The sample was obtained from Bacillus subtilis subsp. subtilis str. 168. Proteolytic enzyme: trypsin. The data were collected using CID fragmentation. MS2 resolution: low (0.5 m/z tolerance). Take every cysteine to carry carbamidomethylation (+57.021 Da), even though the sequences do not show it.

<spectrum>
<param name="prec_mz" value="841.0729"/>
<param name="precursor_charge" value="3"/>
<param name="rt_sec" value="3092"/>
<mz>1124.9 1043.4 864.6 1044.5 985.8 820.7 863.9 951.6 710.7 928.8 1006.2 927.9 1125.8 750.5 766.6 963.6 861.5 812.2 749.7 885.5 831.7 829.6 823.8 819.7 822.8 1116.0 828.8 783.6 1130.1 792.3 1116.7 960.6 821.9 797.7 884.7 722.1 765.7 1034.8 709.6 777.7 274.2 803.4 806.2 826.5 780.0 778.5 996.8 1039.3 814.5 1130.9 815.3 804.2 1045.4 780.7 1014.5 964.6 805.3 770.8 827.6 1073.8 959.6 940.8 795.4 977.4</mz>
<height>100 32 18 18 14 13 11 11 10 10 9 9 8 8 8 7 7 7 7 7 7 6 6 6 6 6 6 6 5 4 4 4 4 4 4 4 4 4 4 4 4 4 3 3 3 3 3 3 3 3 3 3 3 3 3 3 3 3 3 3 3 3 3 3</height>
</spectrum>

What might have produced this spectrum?
1. SWYDNESGYSNRVVDLAAYIAK (99%)

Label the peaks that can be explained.
1124.9 → y20(2+)
1043.4 → y19(2+)
864.6 → y8
985.8 → y18(2+)
820.7 → y15(2+) or b14-H2O(2+)
863.9 → y16(2+)
710.7 → y13(2+)
928.8 → y17(2+)
750.5 → y20(3+)
963.6 → y9
829.6 → b14(2+)
792.3 → y14(2+)
274.2 → b2
780.0 → b13(2+)
1014.5 → b18(2+)
964.6 → y9 iso1
795.4 → b6

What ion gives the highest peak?
m/z 1124.9 is labelled y20(2+), which refers to the last 20 residues (YDNESGYSNRVVDLAAYIAK), charge 2+.

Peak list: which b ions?
b2, b6, b13, b14 and b18.